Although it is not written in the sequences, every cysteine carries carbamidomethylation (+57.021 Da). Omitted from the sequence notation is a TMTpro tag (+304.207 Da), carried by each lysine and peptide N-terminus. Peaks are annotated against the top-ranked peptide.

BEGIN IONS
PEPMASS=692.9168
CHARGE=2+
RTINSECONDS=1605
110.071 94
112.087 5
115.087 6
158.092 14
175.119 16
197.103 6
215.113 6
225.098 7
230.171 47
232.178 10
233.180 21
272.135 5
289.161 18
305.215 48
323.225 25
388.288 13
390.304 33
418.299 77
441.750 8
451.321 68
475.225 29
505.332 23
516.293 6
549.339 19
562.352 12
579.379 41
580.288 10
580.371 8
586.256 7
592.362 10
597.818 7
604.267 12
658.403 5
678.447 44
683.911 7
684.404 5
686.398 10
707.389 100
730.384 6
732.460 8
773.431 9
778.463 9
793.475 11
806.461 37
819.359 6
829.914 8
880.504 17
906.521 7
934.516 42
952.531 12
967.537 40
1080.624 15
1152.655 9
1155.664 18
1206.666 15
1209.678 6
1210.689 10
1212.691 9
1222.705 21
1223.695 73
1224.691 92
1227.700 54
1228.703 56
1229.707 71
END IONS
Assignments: 451.321 [y1], 579.379 [y2], 678.447 [y3], 793.475 [y4], 880.504 [y5], 967.537 [y6], 418.299 [b1], 505.332 [b2], 592.362 [b3], 707.389 [b4], 806.461 [b5], 934.516 [b6], 562.352 [y2-NH3], 390.304 [a1], 778.463 [a5], 906.521 [a6], 683.911 [precursor-H2O(2+)], 684.404 [precursor-NH3(2+)], 305.215 [intact tag]
Sequence: LSSDVQK (prob. 99%)
Formula: C48[13C]14H107N11[15N]4O19; Calculated mass: 1383.8219 Da; Explained intensity: 41%; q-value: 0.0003

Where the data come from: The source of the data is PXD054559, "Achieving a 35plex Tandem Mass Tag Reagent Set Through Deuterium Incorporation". The sample was taken from Homo sapiens. Conditions of this sample: material: cells. Proteolytic enzyme: trypsin. The fragments were produced by HCD.